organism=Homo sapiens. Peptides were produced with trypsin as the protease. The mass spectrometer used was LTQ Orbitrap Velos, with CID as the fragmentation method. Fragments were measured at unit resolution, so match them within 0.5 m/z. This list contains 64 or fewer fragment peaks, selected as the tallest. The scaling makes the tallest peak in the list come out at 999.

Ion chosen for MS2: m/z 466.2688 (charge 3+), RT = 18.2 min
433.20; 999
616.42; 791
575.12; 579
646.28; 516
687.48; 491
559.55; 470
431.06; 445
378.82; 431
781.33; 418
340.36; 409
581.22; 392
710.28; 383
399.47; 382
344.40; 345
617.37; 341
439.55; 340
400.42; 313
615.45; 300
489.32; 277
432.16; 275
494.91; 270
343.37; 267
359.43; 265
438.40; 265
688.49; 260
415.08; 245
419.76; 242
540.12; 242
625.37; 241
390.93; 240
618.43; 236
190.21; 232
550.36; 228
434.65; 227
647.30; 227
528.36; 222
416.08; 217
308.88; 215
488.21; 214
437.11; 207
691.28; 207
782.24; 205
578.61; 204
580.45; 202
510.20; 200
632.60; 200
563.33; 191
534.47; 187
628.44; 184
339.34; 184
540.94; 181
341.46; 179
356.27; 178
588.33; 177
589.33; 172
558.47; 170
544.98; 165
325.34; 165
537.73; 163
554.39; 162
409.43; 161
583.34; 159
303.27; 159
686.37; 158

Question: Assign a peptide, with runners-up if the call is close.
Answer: M[Oxidation]K[Label:2H(4)]ETAEAYLGK[Label:2H(4)]K[Label:2H(4)]
Assignment confidence: 0.99

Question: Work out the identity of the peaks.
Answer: 308.88 y5++, 340.36 y3, 344.40 y6++, 494.91 y9++, 510.20 b4, 559.55 y10++, 581.22 b5, 616.42 y5, 617.37 y5 isotope, 625.37 y11++, 687.48 y6, 688.49 y6 isotope, 710.28 b6, 781.33 b7, 782.24 b7 isotope

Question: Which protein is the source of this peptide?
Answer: Endoplasmic reticulum chaperone BiP (HSPA5, P11021), residues 153 to 164.

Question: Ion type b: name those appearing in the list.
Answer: b4, b5, b6 and b7.

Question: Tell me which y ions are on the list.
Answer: y3, y5, y6, y9, y10 and y11.